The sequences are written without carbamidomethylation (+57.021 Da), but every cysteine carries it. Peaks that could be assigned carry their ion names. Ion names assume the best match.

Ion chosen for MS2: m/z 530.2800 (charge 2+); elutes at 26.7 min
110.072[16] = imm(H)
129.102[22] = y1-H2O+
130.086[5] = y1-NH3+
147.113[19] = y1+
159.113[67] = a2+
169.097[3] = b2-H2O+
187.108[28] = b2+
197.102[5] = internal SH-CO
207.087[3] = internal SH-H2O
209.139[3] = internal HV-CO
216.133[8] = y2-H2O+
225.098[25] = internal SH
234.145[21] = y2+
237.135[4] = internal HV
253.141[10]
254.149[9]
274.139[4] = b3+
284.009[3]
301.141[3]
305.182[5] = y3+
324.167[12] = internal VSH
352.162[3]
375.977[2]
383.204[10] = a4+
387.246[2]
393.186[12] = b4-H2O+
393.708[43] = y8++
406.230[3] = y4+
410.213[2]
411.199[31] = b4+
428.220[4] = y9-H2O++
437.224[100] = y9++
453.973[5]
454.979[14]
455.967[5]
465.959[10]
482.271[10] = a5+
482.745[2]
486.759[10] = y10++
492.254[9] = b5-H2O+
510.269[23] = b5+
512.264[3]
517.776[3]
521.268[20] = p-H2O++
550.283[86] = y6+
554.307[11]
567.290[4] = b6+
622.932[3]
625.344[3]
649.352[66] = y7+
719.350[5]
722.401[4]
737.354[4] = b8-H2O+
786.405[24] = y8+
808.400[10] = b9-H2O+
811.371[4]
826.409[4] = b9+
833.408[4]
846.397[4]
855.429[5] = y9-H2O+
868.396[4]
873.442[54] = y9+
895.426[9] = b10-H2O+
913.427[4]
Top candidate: SVSHVGSTASK - 0.90
Mods: none
Monoisotopic mass: 1058.5356 Da
Mass error: +9.2 ppm
Intensity explained: 87%
Bonds covered: 10 of 10
Protein match: tRNA pseudouridine synthase Pus10 (PUS10, Q3MIT2)
Protein's organism: Homo sapiens
Measured neutral mass: 1058.545 Da
Residues the ladder does not order: none

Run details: Material from Homo sapiens was analysed. Fragmentation method: HCD.